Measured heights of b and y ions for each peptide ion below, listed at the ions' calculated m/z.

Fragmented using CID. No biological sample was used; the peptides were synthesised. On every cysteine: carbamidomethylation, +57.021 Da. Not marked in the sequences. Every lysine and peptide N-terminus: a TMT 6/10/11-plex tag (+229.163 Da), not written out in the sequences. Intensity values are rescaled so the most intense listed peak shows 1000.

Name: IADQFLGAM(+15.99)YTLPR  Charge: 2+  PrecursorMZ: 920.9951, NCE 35
<pre>
343.254:143 (b1)
529.318:1000 (b3)
804.445:286 (b5)
1312.672:428 (y11)
</pre>

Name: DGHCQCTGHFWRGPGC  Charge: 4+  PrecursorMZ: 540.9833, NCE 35
<pre>
179.048:196 (y1)
236.070:36 (y2)
270.142:143 (b3 2+)
273.626:143 (y5 2+)
333.123:36 (y3)
339.489:18 (y8 3+)
345.197:804 (b1)
350.158:107 (b4 2+)
358.496:89 (y9 3+)
390.144:89 (y4)
402.219:214 (b2)
414.187:196 (b5 2+)
428.180:428 (b9 3+)
440.200:393 (y7 2+)
445.522:36 (y11 3+)
477.203:214 (b10 3+)
494.202:107 (b6 2+)
508.730:268 (y8 2+)
544.726:36 (b7 2+)
546.245:196 (y5)
573.237:393 (b8 2+)
587.238:214 (y14 3+)
587.764:357 (y10 2+)
591.263:322 (b12 3+)
606.245:339 (y15 3+)
610.270:268 (b13 3+)
641.766:857 (b9 2+)
642.621:143 (b14 3+)
661.628:1000 (b15 3+)
667.779:482 (y11 2+)
699.308:107 (b4)
715.301:125 (b10 2+)
731.809:89 (y12 2+)
732.325:857 (y6)
808.340:36 (b11 2+)
811.824:536 (y13 2+)
827.367:36 (b5)
879.393:447 (y7)
880.354:214 (y14 2+)
1073.473:18 (y9)
1145.467:36 (b8)
</pre>

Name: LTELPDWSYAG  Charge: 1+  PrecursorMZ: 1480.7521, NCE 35
<pre>
444.302:30 (b2)
573.345:440 (b3)
686.429:700 (b4)
783.481:30 (b5)
795.331:70 (y7)
898.508:1000 (b6)
908.415:40 (y8)
1084.588:350 (b7)
1138.505:10 (y10)
1171.620:340 (b8)
1334.683:300 (b9)
1405.720:570 (b10)
</pre>

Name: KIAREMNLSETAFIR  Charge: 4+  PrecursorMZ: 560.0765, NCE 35
<pre>
175.119:182 (y1)
288.203:109 (y2)
294.218:91 (b1 2+)
304.182:18 (y5 2+)
309.888:73 (b4 3+)
350.760:36 (b2 2+)
352.903:109 (b5 3+)
386.278:73 (b3 2+)
396.583:55 (b6 3+)
435.271:673 (y3)
464.329:73 (b4 2+)
472.292:364 (b8 3+)
489.586:36 (y12 3+)
501.302:746 (b9 3+)
506.309:418 (y4)
513.265:55 (y13 3+)
525.783:55 (y9 2+)
528.850:255 (b5 2+)
544.317:1000 (b10 3+)
550.959:364 (y14 3+)
577.999:400 (b11 3+)
587.428:164 (b1)
591.303:36 (y10 2+)
594.370:73 (b6 2+)
601.678:291 (b12 3+)
607.356:636 (y5)
650.701:127 (b13 3+)
651.392:636 (b7 2+)
655.824:36 (y11 2+)
688.396:436 (b14 3+)
700.512:55 (b2)
707.934:218 (b8 2+)
733.875:73 (y12 2+)
736.399:436 (y6)
751.450:236 (b9 2+)
769.393:73 (y13 2+)
771.549:18 (b3)
815.971:309 (b10 2+)
823.431:400 (y7)
825.935:127 (y14 2+)
866.495:146 (b11 2+)
902.014:382 (b12 2+)
936.515:55 (y8)
975.548:182 (b13 2+)
1050.558:18 (y9)
1181.598:18 (y10)
</pre>

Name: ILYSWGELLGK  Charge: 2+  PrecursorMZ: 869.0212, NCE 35
<pre>
343.254:540 (b1)
376.276:200 (y1)
433.297:680 (y2)
456.338:760 (b2)
546.381:420 (y3)
619.402:690 (b3)
641.356:20 (y9 2+)
659.465:500 (y4)
697.898:10 (y10 2+)
706.434:550 (b4)
788.508:150 (y5)
845.529:960 (y6)
892.513:210 (b5)
949.534:150 (b6)
1031.609:490 (y7)
1078.577:520 (b7)
1118.641:1000 (y8)
1191.661:410 (b8)
1281.704:710 (y9)
1304.745:450 (b9)
1361.767:130 (b10)
1394.788:720 (y10)
</pre>

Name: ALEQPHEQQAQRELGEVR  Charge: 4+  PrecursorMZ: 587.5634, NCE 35
<pre>
175.119:10 (y1)
230.629:20 (y4 2+)
274.187:250 (y2)
301.207:20 (b1)
414.291:40 (b2)
429.743:10 (y7 2+)
453.256:70 (b6 2+)
460.251:30 (y4)
517.777:90 (b7 2+)
527.269:90 (y13 3+)
529.291:30 (y9 2+)
543.334:160 (b3)
549.292:30 (b12 3+)
559.620:120 (y14 3+)
573.336:60 (y5)
581.806:10 (b8 2+)
592.306:40 (b13 3+)
593.320:20 (y10 2+)
602.306:20 (y15 3+)
630.001:60 (b14 3+)
645.836:30 (b9 2+)
649.008:100 (b15 3+)
657.350:80 (y11 2+)
671.393:190 (b4)
681.354:20 (b10 2+)
683.015:90 (y17 3+)
692.022:1000 (b16 3+)
702.378:60 (y6)
721.871:180 (y12 2+)
725.045:50 (b17 3+)
745.383:20 (b11 2+)
790.400:140 (y13 2+)
838.927:80 (y14 2+)
</pre>

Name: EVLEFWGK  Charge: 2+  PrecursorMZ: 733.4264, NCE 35
<pre>
359.213:460 (b1)
376.276:140 (y1)
433.297:490 (y2)
458.281:510 (b2)
571.365:500 (b3)
619.377:640 (y3)
700.408:1000 (b4)
766.445:930 (y4)
847.476:600 (b5)
895.488:640 (y5)
1008.572:660 (y6)
1033.556:270 (b6)
1090.577:120 (b7)
1107.640:470 (y7)
</pre>

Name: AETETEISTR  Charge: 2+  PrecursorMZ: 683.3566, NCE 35
<pre>
276.167:30 (y2)
301.207:150 (b1)
363.199:60 (y3)
430.250:300 (b2)
476.283:780 (y4)
531.298:100 (b3)
605.325:60 (y5)
660.340:430 (b4)
706.373:370 (y6)
761.388:140 (b5)
835.416:80 (y7)
890.430:1000 (b6)
936.463:380 (y8)
1003.515:410 (b7)
1065.506:220 (y9)
1090.547:140 (b8)
1191.594:80 (b9)
</pre>

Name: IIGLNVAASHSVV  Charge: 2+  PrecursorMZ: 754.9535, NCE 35
<pre>
343.254:75 (b1)
441.246:75 (y4)
456.338:100 (b2)
513.360:25 (b3)
528.278:75 (y5)
599.315:50 (y6)
603.364:200 (b10 2+)
626.444:50 (b4)
646.880:1000 (b11 2+)
670.352:50 (y7)
696.414:600 (b12 2+)
740.487:100 (b5)
839.555:200 (b6)
910.592:300 (b7)
981.629:500 (b8)
1053.569:50 (y11)
1068.661:525 (b9)
1166.653:50 (y12)
</pre>

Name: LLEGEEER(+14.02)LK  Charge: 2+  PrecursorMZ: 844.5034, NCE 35
<pre>
343.254:480 (b1)
376.276:200 (y1)
456.338:320 (b2)
459.285:70 (y5 2+)
489.360:210 (y2)
552.317:430 (y7 2+)
585.381:1000 (b3)
600.327:170 (b8 2+)
616.838:100 (y8 2+)
642.402:290 (b4)
656.869:90 (b9 2+)
659.477:570 (y3)
673.380:160 (y9 2+)
771.445:570 (b5)
788.519:890 (y4)
900.488:750 (b6)
917.562:380 (y5)
1029.530:770 (b7)
1046.604:90 (y6)
1103.626:970 (y7)
1199.647:130 (b8)
1232.668:450 (y8)
1312.731:130 (b9)
1345.752:550 (y9)
</pre>

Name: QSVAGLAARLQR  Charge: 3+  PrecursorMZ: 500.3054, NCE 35
<pre>
175.119:170 (y1)
303.178:30 (y2)
322.204:50 (y5 2+)
357.722:20 (y6 2+)
358.229:90 (b1)
414.264:30 (y7 2+)
416.262:100 (y3)
442.775:30 (y8 2+)
445.261:100 (b2)
478.293:570 (y9 2+)
527.828:40 (y10 2+)
542.327:180 (b9 2+)
544.329:100 (b3)
571.344:240 (y11 2+)
572.363:20 (y4)
598.869:100 (b10 2+)
615.366:90 (b4)
643.400:20 (y5)
662.899:880 (b11 2+)
672.388:1000 (b5)
714.437:10 (y6)
785.472:70 (b6)
827.521:10 (y7)
856.509:30 (b7)
927.546:10 (b8)
</pre>

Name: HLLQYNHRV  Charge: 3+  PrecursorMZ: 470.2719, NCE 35
<pre>
240.660:83 (b2 2+)
263.148:42 (y4 2+)
274.187:83 (y2)
297.202:229 (b3 2+)
344.680:229 (y5 2+)
361.232:1000 (b4 2+)
367.229:458 (b1)
408.709:292 (y6 2+)
411.246:375 (y3)
442.763:83 (b5 2+)
480.313:771 (b2)
499.785:104 (b6 2+)
521.793:62 (y8 2+)
525.289:458 (y4)
568.314:62 (b7 2+)
593.397:771 (b3)
646.365:62 (b8 2+)
688.353:771 (y5)
721.456:208 (b4)
816.411:354 (y6)
</pre>

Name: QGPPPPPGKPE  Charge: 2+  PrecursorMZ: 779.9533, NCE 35
<pre>
358.229:190 (b1)
378.726:10 (y5 2+)
415.250:230 (b2)
427.253:60 (y6 2+)
475.779:70 (y7 2+)
512.303:110 (b3)
524.305:60 (y8 2+)
572.832:70 (y9 2+)
601.343:10 (y10 2+)
602.371:20 (y3)
609.356:70 (b4)
657.900:1000 (b9 2+)
659.393:40 (y4)
706.409:100 (b5)
756.445:110 (y5)
803.461:30 (b6)
853.498:180 (y6)
900.514:40 (b7)
950.551:260 (y7)
957.536:80 (b8)
1047.604:210 (y8)
1144.656:140 (y9)
1201.678:160 (y10)
</pre>